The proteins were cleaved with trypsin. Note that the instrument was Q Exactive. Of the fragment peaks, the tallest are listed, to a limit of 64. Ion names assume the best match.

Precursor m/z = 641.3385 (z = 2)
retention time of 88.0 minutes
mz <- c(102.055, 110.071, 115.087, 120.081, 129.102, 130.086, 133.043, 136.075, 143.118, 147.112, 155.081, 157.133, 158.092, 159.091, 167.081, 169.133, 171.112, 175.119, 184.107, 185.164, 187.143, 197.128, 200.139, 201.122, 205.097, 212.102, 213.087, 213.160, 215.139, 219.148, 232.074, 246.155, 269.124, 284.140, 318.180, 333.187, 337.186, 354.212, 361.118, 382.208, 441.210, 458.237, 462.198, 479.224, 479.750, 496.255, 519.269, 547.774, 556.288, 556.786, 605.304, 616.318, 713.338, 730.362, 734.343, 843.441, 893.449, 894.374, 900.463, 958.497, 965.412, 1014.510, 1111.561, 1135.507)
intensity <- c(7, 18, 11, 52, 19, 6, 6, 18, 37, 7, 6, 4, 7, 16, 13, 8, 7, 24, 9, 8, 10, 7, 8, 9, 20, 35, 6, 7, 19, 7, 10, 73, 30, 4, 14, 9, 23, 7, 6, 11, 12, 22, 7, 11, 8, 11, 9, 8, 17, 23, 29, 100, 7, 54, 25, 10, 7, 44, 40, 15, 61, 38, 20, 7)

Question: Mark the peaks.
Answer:
m/z 175.12: y1 +R
m/z 333.19: y3 +TG
m/z 519.27: y4 +W
m/z 616.32: y5 +P
m/z 730.36: y6 +N
m/z 843.44: y7 +L
m/z 900.46: y8 +G
m/z 1014.51: y9 +N
m/z 1111.56: y10 +P
m/z 556.29: y10++
m/z 171.11: b2 +GL
m/z 382.21: b4 +PN
m/z 158.09: y1-NH3
m/z 713.34: y6-NH3
m/z 547.77: y10-NH3++
m/z 143.12: a2
m/z 354.21: a4
m/z 269.12: int. PNG
m/z 159.09: Imm-W
m/z 556.79: y10++ M+1

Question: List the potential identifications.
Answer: GLPNGLNPWTGR
Chance of being right: 99%